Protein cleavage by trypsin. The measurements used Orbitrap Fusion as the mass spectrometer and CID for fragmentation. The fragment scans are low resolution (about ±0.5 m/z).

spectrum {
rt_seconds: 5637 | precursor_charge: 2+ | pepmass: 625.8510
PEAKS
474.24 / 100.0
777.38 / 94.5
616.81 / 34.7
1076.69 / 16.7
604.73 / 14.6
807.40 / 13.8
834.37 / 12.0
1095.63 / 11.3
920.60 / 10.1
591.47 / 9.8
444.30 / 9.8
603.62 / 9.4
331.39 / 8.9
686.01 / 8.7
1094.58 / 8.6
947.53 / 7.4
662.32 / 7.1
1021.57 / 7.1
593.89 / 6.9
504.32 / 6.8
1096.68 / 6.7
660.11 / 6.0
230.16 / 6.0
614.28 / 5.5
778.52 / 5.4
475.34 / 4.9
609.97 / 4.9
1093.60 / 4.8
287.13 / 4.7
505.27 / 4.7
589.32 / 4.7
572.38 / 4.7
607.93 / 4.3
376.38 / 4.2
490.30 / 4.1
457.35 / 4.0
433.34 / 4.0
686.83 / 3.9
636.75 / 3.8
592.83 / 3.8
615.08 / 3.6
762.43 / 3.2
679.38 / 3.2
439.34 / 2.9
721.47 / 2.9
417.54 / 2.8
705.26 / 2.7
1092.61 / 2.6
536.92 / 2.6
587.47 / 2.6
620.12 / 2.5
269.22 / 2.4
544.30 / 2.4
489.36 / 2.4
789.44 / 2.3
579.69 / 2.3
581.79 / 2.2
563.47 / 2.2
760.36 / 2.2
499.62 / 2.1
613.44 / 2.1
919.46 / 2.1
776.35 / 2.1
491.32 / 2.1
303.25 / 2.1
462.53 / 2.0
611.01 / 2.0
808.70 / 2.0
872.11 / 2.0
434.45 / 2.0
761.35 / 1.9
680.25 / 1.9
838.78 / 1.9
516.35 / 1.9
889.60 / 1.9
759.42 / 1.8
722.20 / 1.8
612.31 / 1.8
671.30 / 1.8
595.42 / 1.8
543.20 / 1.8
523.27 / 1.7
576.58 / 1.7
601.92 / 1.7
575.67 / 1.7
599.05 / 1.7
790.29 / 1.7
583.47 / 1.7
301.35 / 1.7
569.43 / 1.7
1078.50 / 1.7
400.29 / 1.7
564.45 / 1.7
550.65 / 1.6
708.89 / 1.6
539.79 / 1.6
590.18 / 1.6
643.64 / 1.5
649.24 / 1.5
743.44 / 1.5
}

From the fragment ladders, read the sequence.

For precursor m/z 625.8510 and charge 2+: neutral mass 1249.687 Da.

y series, C-terminal residue first, counted from water plus a proton (19.018):
y? 474.24: +455.22 = a stretch of undetermined residues
y? 589.32: +115.08 = D
y? 807.40: +218.08 = a gap consistent with A + F, or A + M(+15.99), or M + S
y? 920.60: +113.20 = L/I
From the last y ion to the whole peptide (MH+): 330.09 = T with the terminal +229.16

b ions in order from the N-terminus, measured from a proton (1.007):
b1 331.39: +330.38 = T with the terminal +229.16
b2 444.30: +112.91 = L/I
b3 591.47: +147.17 = F
b4 662.32: +70.85 = A
b5 777.38: +115.06 = D
b6 834.37: +56.99 = G
b7 947.53: +113.16 = L/I
b8 1076.69: +129.16 = E
MH+ minus water minus the last b ion: 155.99 = R

Calculated mass 1249.687 Da; matched peptide [+229.1629]-TIFADGLER. The steps do not tell L from I, so the letters chosen there are not shown by the ladders.

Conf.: 99%
Assigned peaks:
  474.24 y4
  777.38 b5
  616.81 precursor-H2O²⁺
  1076.69 b8
  807.40 y7
  834.37 b6
  920.60 y8
  591.47 b3
  444.30 b2
  331.39 b1
  947.53 b7
  662.32 b4
  778.52 b5 isotope
  475.34 y4 isotope
  287.13 y2-NH3
  589.32 y5
  789.44 y7-H2O
  563.47 a3
  303.25 a1
  590.18 y5 isotope